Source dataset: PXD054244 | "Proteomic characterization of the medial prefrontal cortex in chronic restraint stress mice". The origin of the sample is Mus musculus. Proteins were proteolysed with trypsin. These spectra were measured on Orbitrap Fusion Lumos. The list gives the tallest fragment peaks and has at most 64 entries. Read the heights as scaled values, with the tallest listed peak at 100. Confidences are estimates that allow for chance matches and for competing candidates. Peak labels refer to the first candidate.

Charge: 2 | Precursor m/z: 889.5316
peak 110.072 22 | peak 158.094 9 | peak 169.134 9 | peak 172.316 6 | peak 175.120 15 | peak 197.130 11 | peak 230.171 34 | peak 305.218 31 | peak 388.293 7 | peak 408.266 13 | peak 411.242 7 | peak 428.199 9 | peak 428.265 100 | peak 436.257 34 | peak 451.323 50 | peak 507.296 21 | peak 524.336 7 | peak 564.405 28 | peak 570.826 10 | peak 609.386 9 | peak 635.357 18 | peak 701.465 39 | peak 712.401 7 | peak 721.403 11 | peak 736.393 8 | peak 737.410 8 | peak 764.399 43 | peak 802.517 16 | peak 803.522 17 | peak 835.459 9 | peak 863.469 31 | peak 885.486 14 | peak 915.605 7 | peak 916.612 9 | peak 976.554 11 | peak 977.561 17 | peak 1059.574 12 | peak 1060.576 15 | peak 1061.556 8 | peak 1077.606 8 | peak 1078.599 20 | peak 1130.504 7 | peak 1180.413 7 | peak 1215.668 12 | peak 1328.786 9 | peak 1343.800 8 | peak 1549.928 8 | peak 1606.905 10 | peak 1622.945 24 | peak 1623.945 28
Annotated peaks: 451.323 (y1 +K[+304.2071]), 564.405 (y2 +L), 701.465 (y3 +H), 802.517 (y4 +T), 915.605 (y5 +L), 436.257 (b1 +[+304.2071]-M), 507.296 (b2 +A), 635.357 (b3 +Q), 764.399 (b4 +E), 863.469 (b5 +V), 976.554 (b6 +L), 1077.606 (b7 +T), 1060.576 (b7-NH3), 408.266 (a1), 110.072 (H immonium), 305.218 (cleaved tag)
Plausible peptides:
* [+304.2071]-MAQEVLTHLK[+304.2071], probability 0.99
Modified residues: a TMTpro tag on the N-terminus and a TMTpro tag on K10; Monoisotopic mass: 1777.0417 Da; Precursor error: +3.9 ppm; Share of listed intensity explained: 44%; Bonds covered: 9 of 9; Taxon: Mus musculus; Order not fixed by the main ion series: none